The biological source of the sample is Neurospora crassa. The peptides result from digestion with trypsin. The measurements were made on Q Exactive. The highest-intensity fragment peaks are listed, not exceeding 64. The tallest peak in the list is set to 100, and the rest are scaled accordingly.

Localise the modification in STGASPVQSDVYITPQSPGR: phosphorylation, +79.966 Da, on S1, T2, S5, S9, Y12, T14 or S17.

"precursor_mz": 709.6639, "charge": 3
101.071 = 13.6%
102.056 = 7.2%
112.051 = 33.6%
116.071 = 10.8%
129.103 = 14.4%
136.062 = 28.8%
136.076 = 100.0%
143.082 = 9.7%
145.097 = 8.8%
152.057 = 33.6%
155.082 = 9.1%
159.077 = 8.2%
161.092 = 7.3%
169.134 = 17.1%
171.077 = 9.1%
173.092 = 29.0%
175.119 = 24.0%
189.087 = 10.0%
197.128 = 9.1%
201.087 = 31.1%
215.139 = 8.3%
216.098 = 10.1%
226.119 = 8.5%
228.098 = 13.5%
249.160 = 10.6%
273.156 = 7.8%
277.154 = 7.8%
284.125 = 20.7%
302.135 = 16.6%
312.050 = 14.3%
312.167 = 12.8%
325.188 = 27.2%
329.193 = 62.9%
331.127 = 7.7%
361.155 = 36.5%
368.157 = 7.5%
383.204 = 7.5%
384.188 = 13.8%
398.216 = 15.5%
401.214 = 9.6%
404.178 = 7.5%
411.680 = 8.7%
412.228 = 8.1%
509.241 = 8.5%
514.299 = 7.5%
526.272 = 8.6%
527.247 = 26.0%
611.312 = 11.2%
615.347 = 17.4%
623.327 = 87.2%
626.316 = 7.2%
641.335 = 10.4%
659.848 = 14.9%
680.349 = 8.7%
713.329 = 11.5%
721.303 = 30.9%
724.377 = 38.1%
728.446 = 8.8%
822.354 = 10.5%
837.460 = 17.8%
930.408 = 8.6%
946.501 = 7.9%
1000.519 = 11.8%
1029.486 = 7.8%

Looking at y6++ at 361.155 and y6 at 721.303, the match is with S17, not with T14. S17 fits y6++ at 361.155, y6 at 721.303 and y7 at 822.354; the alternative, Y12, fails to. The site that agrees with y6++ at 361.155, y6 at 721.303 and y7 at 822.354 is S17 and not S9. The modification sits at S17, so the peptide is STGASPVQSDVYITPQS[+79.9663]PGR.

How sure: very high, 99%
Peak annotations: 175.119 y1, 329.193 y3, 721.303 y6, 361.155 y6++, 822.354 y7, 411.680 y7++, 189.087 b2, 404.178 b5, 930.408 b10, 1029.486 b11, 312.167 y3-NH3, 398.216 y4-H3PO4, 526.272 y5-H3PO4, 623.327 y6-H3PO4, 724.377 y7-H3PO4, 837.460 y8-H3PO4, 1000.519 y9-H3PO4, 171.077 b2-H2O, 228.098 b3-H2O, 161.092 a2, 155.082 int. PG, 159.077 int. TG, 169.134 int. PV-CO, 197.128 int. PV, 215.139 int. IT, 216.098 int. QS, 226.119 int. PQ, 249.160 int. YI-CO, 277.154 int. YI, 284.125 int. SDV-H2O, 302.135 int. SDV, 325.188 int. PVQ, 331.127 int. QSD, 527.247 int. PVQSD, 626.316 int. PVQSDV, 101.071 imm Q, 136.076 imm Y